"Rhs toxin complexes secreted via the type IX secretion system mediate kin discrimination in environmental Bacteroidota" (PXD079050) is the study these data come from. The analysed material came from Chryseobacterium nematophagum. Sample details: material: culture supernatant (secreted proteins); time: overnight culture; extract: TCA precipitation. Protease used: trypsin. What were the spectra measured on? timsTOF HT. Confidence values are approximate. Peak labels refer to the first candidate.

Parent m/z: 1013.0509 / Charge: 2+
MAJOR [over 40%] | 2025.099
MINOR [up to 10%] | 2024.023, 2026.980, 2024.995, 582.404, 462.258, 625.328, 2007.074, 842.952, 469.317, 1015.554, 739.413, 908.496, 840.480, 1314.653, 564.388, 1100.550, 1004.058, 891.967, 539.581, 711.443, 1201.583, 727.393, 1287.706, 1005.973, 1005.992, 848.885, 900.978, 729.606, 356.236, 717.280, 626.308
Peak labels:
- 2025.099: precursor
- 582.404: b5
- 462.258: y4
- 625.328: y5
- 842.952: y14^2
- 469.317: b4
- 908.496: y8
- 840.480: b7
- 1314.653: y11
- 564.388: b5-H2O
- 1100.550: b9-NH3
- 1004.058: precursor-H2O^2
- 711.443: b6
- 1287.706: b11
Interpretation: ILNKLEENYGLLYLSDK
Estimated probability: 99%
Modifications: none
Calculated mass: 2024.0830 Da
Precursor error: +2.1 ppm
Matched intensity: 77%
Cleavages seen: 9 of 16
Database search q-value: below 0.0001
Protein match: RNA-binding protein (D1632_12145, A0A3M7L6K9)
Residues: 218-234
Taxon: Chryseobacterium nematophagum
Order not shown by the fragments: I1-N3, N8-Y9, G10-L11, L14-K17